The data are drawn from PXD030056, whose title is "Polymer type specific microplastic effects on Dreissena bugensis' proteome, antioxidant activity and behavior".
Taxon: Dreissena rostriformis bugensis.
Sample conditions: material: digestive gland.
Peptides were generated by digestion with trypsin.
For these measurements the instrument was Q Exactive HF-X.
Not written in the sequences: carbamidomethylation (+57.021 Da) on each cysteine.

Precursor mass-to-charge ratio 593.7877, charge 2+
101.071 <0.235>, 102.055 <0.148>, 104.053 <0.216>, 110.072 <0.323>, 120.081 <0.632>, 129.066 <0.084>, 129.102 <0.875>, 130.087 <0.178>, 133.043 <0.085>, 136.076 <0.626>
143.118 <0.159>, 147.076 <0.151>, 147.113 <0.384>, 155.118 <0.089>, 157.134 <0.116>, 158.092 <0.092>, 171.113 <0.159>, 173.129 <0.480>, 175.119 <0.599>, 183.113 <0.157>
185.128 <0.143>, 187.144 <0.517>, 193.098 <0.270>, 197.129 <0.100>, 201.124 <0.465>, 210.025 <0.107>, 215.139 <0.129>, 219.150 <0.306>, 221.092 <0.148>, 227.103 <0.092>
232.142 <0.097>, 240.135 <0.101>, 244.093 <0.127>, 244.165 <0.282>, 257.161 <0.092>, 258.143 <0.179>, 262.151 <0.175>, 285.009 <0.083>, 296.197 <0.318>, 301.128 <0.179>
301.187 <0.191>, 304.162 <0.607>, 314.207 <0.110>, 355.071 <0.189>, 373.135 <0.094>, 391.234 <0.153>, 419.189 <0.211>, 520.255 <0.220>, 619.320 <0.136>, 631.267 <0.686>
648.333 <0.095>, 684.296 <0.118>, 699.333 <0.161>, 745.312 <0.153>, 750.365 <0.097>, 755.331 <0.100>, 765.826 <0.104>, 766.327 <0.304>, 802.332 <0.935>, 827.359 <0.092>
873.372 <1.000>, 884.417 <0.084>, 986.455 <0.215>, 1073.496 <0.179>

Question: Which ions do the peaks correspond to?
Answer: 175.12 [y1], 304.16 [y2], 419.19 [y3], 631.27 [y5], 745.31 [y6], 802.33 [y7], 873.37 [y8], 986.46 [y9], 1073.50 [y10], 201.12 [b2], 314.21 [b3], 158.09 [y1-NH3], 183.11 [b2-H2O], 296.20 [b3-H2O], 173.13 [a2], 102.06 [imm. E]

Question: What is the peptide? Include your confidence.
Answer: LSIAGNPDDER (confidence 0.99)